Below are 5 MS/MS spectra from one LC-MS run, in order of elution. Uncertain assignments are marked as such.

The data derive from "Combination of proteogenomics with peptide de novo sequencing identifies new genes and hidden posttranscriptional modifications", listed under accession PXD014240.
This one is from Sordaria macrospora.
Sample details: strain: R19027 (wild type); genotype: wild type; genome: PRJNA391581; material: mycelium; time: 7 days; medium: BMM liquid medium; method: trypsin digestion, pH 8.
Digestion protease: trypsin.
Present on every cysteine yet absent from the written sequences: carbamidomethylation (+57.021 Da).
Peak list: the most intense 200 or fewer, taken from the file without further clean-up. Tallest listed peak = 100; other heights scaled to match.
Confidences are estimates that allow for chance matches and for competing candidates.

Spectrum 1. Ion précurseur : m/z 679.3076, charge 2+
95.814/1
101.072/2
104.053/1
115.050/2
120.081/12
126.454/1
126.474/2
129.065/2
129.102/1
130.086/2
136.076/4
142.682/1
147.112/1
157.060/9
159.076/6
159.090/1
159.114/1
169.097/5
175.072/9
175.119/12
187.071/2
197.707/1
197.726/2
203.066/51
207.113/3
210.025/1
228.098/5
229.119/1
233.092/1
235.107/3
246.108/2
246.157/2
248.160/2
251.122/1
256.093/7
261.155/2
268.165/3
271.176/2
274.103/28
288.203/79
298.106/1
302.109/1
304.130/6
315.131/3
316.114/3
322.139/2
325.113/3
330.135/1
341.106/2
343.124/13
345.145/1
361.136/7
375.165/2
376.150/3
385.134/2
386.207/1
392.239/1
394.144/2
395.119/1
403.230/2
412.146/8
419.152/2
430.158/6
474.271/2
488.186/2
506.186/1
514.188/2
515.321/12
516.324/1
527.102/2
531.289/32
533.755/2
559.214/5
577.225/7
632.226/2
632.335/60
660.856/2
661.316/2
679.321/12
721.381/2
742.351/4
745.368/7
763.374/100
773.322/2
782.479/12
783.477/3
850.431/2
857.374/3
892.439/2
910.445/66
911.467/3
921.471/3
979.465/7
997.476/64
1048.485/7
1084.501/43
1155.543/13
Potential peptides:
  SDASSFMTGADLR	0.99
Assigned peaks:
175.119,y1 +R
288.203,y2 +L
403.230,y3 +D
474.271,y4 +A
531.289,y5 +G
632.335,y6 +T
763.374,y7 +M
910.445,y8 +F
997.476,y9 +S
1084.501,y10 +S
1155.543,y11 +A
203.066,b2 +SD
274.103,b3 +A
361.136,b4 +S
271.176,y2-17
386.207,y3-17
745.368,y7-18
892.439,y8-18
979.465,y9-18
533.755,y10-18^2
256.093,b3-18
343.124,b4-18
430.158,b5-18
577.225,b6-18
175.072,a2
246.108,a3
101.072,GA-28 internal
129.065,GA internal
159.076,AS internal
187.071,DA internal
207.113,SF-28 internal
229.119,DL internal
235.107,SF internal
304.130,SSF-18 internal
322.139,SSF internal
104.053,imm(M)
120.081,imm(F)

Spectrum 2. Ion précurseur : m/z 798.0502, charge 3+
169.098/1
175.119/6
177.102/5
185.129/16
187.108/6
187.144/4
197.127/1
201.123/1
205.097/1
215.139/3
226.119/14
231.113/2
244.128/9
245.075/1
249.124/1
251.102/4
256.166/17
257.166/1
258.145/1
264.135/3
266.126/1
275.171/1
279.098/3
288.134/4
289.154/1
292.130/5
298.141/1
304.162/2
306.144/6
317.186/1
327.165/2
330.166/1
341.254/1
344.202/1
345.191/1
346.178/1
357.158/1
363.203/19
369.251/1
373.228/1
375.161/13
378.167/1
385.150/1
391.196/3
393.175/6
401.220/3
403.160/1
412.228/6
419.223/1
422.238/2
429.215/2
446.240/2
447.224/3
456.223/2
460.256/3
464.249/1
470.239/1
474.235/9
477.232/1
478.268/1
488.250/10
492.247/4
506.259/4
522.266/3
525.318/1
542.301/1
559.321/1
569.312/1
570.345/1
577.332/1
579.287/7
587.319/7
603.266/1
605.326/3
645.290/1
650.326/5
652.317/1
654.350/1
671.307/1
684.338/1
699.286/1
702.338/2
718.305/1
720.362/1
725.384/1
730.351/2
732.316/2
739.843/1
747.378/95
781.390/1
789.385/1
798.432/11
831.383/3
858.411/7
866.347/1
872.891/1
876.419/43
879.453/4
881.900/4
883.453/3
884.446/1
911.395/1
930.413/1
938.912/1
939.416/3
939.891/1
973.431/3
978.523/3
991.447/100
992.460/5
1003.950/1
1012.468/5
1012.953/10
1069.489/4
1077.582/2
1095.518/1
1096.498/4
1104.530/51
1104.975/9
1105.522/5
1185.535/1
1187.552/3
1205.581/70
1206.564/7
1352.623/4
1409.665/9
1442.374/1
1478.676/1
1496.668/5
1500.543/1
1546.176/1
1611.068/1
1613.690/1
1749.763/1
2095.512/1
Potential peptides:
  AIAIFDANQELGDESAAELHQK with a sodium ion in place of a proton (+21.982 Da) (unlocalised)	0.90
Assigned peaks:
275.171,y2 +QK
412.228,y3 +H
525.318,y4 +L
654.350,y5 +E
725.384,y6 +A
363.203,y6^2
883.453,y8 +SA
938.912,y17^2
1012.468,y18^2 +F
1104.530,y20^2 +AI
185.129,b2 +AI
256.166,b3 +A
369.251,b4 +I
1095.518,b10
258.145,y2-17
1409.665,y13-17
930.413,y17-17^2
1003.950,y18-17^2
341.254,a4

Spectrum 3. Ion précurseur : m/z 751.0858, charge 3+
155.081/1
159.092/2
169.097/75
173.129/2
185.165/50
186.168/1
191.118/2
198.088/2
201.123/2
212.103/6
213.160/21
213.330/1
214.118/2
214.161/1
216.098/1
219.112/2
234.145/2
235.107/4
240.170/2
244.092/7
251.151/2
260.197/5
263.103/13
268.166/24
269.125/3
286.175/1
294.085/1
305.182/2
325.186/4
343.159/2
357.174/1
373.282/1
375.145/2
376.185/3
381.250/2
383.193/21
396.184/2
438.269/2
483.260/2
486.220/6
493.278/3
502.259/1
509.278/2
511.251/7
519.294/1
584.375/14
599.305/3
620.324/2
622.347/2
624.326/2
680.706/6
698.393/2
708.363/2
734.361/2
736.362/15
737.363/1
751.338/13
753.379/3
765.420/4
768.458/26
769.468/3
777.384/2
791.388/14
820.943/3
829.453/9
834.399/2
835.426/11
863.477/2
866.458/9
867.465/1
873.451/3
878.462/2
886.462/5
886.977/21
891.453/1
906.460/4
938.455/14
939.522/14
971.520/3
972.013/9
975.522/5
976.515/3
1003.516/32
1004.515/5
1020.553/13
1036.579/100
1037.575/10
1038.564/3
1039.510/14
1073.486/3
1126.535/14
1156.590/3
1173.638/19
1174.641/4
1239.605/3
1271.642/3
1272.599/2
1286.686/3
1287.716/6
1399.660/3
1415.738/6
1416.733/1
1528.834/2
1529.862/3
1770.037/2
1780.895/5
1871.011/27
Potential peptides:
  IVPAVNQ(+0.98)IELHPGNPSPNLLK	0.35
  IVPAVN(+0.98)QIELHPGNPSPNLLK	0.15
Assigned peaks for the leading candidate:
260.197,y2 +LK
373.282,y3 +L
584.375,y5 +PN
768.458,y7 +PS
939.522,y9 +GN
1036.579,y10 +P
1173.638,y11 +H
1415.738,y13 +EL
1528.834,y14 +I
829.453,y15^2 +Q(+0.98)
886.462,y16^2 +N
1871.011,y17 +V
971.520,y18^2 +A
213.160,b2 +IV
381.250,b4 +PA
1156.590,y11-17
820.943,y15-17^2
185.165,a2
155.081,PG internal
169.097,PA internal
212.103,NP internal
214.118,VN internal
216.098,NQ(+0.98)-28 internal
244.092,NQ(+0.98) internal
251.151,LH internal
268.166,VPA internal
269.125,PGN internal
325.186,PNL internal
343.159,VNQ(+0.98) internal
357.174,NQ(+0.98)I internal
438.269,PNLL internal
486.220,NQ(+0.98)IE internal
493.278,IELH internal
511.251,PAVNQ(+0.98) internal
186.168,a2 13C
214.161,b2 13C
769.468,y7 13C
1037.575,y10 13C
1174.641,y11 13C
1416.733,y13 13C

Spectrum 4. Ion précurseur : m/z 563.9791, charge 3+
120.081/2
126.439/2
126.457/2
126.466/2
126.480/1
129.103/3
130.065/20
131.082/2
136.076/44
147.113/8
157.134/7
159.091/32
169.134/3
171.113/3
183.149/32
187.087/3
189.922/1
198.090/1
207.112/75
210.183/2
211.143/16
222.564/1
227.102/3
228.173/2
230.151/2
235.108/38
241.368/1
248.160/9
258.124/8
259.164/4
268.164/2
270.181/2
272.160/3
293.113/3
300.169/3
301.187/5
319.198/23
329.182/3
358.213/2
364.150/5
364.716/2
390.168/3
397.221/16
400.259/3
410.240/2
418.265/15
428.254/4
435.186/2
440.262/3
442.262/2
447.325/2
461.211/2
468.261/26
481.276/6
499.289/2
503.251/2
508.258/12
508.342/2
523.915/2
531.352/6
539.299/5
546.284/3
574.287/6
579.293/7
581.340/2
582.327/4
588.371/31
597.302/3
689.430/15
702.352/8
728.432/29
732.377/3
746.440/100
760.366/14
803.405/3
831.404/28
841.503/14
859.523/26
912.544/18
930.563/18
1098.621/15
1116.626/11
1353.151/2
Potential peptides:
  AYEPIWAIGTGLVATK	0.99
Assigned peaks:
147.113,y1 +K
248.160,y2 +T
319.198,y3 +A
418.265,y4 +V
531.352,y5 +L
588.371,y6 +G
746.440,y8 +GT
859.523,y9 +I
930.563,y10 +A
235.108,b2 +AY
364.150,b3 +E
574.287,b5 +PI
760.366,b6 +W
831.404,b7 +A
129.103,y1-18
230.151,y2-18
301.187,y3-18
400.259,y4-18
728.432,y8-18
364.716,y8-18^2
912.544,y10-18
1098.621,y11-18
207.112,a2
732.377,a6
803.405,a7
171.113,IG internal
183.149,PI-28 internal
211.143,PI internal
227.102,EP internal
258.124,WA internal
270.181,GLV internal
272.160,IGT internal
293.113,YE internal
300.169,IW internal
329.182,IGTG internal
390.168,YEP internal
397.221,PIW internal
468.261,PIWA internal
503.251,YEPI internal
581.340,PIWAI internal
136.076,imm(Y)
159.091,imm(W)

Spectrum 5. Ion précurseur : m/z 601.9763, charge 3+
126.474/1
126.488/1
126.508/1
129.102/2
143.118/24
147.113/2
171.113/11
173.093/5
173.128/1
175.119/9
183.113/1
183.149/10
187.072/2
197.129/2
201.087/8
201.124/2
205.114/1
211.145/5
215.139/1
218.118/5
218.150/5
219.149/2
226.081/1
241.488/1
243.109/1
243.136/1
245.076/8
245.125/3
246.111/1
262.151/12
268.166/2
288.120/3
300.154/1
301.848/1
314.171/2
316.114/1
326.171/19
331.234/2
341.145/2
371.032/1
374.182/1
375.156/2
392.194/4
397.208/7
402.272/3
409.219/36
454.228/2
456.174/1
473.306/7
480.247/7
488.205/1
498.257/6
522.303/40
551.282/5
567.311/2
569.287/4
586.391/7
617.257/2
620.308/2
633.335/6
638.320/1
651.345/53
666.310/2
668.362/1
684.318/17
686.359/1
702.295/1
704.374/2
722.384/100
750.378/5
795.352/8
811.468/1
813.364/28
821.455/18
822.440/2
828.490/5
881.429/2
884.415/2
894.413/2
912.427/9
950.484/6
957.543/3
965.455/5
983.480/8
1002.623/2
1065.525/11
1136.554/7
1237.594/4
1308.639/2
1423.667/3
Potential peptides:
  GLPLDATADEVAELFSR	0.99
Assigned peaks:
175.119,y1 +R
262.151,y2 +S
409.219,y3 +F
205.114,y3^2
522.303,y4 +L
651.345,y5 +E
326.171,y5^2
722.384,y6 +A
821.455,y7 +V
950.484,y8 +E
1065.525,y9 +D
1136.554,y10 +A
1237.594,y11 +T
1308.639,y12 +A
1423.667,y13 +D
171.113,b2 +GL
268.166,b3 +P
567.311,b6 +LDA
668.362,b7 +T
983.480,b10 +ADE
245.125,y2-17
392.194,y3-17
633.335,y5-18
704.374,y6-18
965.455,b10-18
143.118,a2
173.093,AT internal
183.149,LP-28 internal
187.072,DA internal
201.087,AE internal
211.145,LP internal
215.139,EL-28 internal
243.136,EL internal
245.076,DE internal
288.120,DAT internal
300.154,LDA internal
314.171,AEL internal
316.114,ADE internal
397.208,PLDA internal
498.257,PLDAT internal